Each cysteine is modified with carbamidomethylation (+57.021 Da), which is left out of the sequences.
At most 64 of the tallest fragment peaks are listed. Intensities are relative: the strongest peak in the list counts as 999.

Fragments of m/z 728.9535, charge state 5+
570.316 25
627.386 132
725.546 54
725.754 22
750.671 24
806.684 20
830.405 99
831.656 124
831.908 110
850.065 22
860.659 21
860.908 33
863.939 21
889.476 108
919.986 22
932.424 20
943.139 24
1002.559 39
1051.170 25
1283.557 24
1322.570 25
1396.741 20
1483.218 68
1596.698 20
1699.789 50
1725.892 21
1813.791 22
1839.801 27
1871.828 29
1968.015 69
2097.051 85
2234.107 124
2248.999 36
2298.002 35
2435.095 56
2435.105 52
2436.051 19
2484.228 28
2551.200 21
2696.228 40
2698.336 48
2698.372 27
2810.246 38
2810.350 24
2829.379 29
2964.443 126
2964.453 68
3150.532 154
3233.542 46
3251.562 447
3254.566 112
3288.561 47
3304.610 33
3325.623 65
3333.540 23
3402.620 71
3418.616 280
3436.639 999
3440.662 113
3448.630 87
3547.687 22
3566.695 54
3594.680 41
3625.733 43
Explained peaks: y29 3436.64; y27 3251.56; y29-H2O 3418.62; y26 3150.53; y5 627.39; y24 2964.44; y18 2234.11; y7 889.48; b30-H2O 3448.63; y17 2097.05; y16 1968.02; p-NH3^5+ 725.55; y30-NH3 3566.70; y22 2698.34; y27-H2O 3233.54; y8 1002.56; y28-H2O 3304.61; y20 2484.23; y9^2+ 570.32; y23-NH3 2810.35; y23^3+ 943.14; y15^2+ 919.99; y14 1725.89; y11 1396.74
Candidates:
- GFNATGEHETISYHEELESIQEHIFDPLLER - 99%
Modified residues: none
Mass error: +5.3 ppm
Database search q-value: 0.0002
Observed mass: 3639.731 Da
Residues the ladder does not order: G1-F2, N3-A4, G6-E7, T10-I11, S12-Y13, E18-I20, Q21-E22, F25-D26, P27-R31

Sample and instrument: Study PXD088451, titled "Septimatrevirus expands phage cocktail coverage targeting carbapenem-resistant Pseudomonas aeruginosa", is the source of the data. Proteins were proteolysed with trypsin. The instrument in this experiment was timsTOF HT.